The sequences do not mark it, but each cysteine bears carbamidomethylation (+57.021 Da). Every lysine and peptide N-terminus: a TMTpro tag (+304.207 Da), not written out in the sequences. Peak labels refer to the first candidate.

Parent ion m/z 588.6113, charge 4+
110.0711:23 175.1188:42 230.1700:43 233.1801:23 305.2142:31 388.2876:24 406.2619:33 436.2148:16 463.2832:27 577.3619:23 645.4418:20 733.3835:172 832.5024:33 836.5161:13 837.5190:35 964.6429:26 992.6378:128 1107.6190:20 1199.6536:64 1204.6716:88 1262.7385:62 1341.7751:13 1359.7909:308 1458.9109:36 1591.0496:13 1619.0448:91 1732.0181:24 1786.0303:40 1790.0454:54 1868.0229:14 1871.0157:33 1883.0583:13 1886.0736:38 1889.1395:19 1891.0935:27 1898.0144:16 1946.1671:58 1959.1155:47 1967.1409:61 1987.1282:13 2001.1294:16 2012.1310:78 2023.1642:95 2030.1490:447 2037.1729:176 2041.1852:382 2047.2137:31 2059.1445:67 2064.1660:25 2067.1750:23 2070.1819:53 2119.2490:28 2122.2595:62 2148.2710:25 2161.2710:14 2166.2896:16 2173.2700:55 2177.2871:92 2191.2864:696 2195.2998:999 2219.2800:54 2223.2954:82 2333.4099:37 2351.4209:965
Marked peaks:
| m/z | ion |
|---|---|
| 175.12 | y1 |
| 436.21 | y4 |
| 733.38 | y7 |
| 1262.74 | y9 |
| 1359.79 | y10 |
| 1889.14 | y12 |
| 1946.17 | y13 |
| 406.26 | b1 |
| 463.28 | b2 |
| 992.64 | b4 |
| 1619.04 | b7 |
| 1341.78 | y10-H2O |
| 964.64 | a4 |
| 1591.05 | a7 |
| 2351.42 | prec |
| 305.21 | intact tag |
Proposed sequence: TGPKPPKPSLSSSR [high, 99%]
Modified residues: only the fixed ones | Formula: C86[13C]21H182N22[15N]6O29 | Theoretical neutral mass: 2350.4154 Da | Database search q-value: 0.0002 | Protein: Guanylate cyclase soluble subunit alpha-2 (Gucy1a2, Q9WVI4) | Position in protein: 699-712 | Order not shown by the fragments: P3-K4, P6-K7, P8-L10

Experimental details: Taxon: Rattus norvegicus. Sample details: material: hippocampus; time: young adult (8 weeks old at start); tmt mix: ethanol gavage and water gavage rats; fraction: 21. Digestion enzyme: trypsin. Measured on Q Exactive HF.